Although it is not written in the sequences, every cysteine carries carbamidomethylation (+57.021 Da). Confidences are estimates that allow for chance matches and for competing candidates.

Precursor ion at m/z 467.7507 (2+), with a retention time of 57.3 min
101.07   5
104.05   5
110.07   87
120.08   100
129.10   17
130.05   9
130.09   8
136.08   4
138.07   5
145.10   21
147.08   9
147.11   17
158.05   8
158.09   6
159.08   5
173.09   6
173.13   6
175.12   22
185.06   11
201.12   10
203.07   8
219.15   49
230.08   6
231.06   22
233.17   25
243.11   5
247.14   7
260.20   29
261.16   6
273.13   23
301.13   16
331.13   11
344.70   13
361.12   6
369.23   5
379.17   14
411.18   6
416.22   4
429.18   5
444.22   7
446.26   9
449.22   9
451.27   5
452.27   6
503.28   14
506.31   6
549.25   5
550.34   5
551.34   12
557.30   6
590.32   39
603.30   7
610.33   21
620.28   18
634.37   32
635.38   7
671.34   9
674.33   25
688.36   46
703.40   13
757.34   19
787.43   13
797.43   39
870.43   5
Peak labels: 101.07 is immonium Q | 110.07 is immonium H | 120.08 is immonium F | 136.08 is immonium Y | 158.09 is y1-17 | 175.12 is y1 | 273.13 is a2 | 301.13 is b2 | 411.18 is b3-18 | 506.31 is y4 | 634.37 is y5 | 797.43 is y6
Likeliest peptide: HYQAFLR
ID confidence: 95%
Modifications: none; Precursor mass error: +5.1 ppm; Termini: one end was not made by the enzyme

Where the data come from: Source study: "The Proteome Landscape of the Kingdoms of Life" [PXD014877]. A survey of the proteomes of about 100 taxonomically diverse organisms from all kingdoms of life (bacteria, archaea, protists, fungi, plants, animals), measured with one standardized workflow using a microstructured chromatography column. Eukaryotic digests were split into 8 high-pH reversed-phase fractions, while prokaryotes were measured as single runs. The data are used to compare proteome composition across species and to train peptide property prediction. The sample: organism: Gallus gallus; fraction: high-pH fraction 7. The digestion used trypsin. Tandem mass spectra were obtained on Q Exactive by means of HCD fragmentation.